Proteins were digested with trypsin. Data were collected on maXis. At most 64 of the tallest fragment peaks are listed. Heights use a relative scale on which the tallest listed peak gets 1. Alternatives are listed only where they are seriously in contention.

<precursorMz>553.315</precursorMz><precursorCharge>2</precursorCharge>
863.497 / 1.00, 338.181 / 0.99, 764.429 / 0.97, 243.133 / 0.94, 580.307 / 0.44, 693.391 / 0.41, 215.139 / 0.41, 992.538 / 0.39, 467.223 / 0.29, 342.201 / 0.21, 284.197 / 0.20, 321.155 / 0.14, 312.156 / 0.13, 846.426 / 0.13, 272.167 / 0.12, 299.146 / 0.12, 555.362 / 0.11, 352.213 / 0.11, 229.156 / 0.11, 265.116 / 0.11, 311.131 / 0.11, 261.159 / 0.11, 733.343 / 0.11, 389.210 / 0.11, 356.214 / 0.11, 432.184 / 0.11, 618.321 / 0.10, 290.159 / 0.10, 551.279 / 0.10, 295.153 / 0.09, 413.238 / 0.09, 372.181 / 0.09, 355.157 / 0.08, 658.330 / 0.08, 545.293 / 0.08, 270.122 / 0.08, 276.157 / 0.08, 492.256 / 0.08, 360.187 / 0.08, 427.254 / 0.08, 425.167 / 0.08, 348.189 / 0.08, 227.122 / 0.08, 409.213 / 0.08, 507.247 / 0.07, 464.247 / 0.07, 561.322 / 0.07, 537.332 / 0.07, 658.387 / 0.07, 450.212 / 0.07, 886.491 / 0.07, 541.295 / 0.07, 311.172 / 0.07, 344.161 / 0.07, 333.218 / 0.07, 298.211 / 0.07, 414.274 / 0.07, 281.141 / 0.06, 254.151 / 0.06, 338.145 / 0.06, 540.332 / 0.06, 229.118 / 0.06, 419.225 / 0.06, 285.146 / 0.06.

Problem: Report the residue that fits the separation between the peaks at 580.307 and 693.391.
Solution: The residue matching the gap of 113.084 is leucine or isoleucine (L/I), residue mass 113.084.

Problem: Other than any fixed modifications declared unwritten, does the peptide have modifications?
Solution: No modifications to list.

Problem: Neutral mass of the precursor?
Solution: That works out to 1104.615 Da: (m/z − 1.00728) × 2.

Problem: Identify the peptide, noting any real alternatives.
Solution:
- IEVALIEYR (0.99)

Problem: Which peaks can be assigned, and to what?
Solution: a2 = 215.139, EV internal = 229.118, b2 = 243.133, VAL internal = 284.197, ALI internal = 298.211, y2-NH3 = 321.155, y2 = 338.181, b3 = 342.201, LIE internal = 356.214, b4 = 413.238, ALIE internal = 427.254, y3 = 467.223, y4 = 580.307, y5 = 693.391, y6 = 764.429, y7 = 863.497, y8 = 992.538

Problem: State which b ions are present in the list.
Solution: b2, b3 and b4.

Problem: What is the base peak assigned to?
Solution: The annotation at m/z 863.497 is y7, which stands for the last 7 residues (VALIEYR), charge 1+.

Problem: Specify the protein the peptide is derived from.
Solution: Protein RRC1 (RRC1, Q9C5J3), residues 802 to 810 (not unique: other genes encoding it, 1).